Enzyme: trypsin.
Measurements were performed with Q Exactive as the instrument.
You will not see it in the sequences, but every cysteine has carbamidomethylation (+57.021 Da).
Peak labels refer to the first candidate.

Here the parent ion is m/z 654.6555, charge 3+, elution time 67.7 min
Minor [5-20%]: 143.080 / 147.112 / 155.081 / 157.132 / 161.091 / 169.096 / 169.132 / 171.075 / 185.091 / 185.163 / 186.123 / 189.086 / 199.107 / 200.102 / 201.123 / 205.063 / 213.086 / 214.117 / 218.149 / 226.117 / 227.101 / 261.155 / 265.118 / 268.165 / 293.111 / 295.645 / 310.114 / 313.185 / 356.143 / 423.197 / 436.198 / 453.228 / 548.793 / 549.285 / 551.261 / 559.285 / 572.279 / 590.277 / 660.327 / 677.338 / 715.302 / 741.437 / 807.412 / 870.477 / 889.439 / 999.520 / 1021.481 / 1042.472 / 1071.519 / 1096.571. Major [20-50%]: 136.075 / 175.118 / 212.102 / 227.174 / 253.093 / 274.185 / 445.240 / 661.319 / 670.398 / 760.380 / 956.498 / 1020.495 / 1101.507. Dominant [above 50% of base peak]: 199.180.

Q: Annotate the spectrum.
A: y_1 at 147.11; y_2 at 261.16; y_4 at 445.24; y_5 at 559.29; y_6 at 660.33; y_7 at 807.41; b_2 at 227.17; b_9 at 1042.47; y_4-18^2 at 214.12; a_2 at 199.18

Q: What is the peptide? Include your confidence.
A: LIEFDHTDAIFTNPSNK, probability 0.99

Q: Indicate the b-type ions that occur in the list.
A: b2 and b9.

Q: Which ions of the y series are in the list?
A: y1, y2, y4, y5, y6 and y7.

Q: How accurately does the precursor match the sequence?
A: -4.3 ppm, based on a calculated m/z of 654.6583.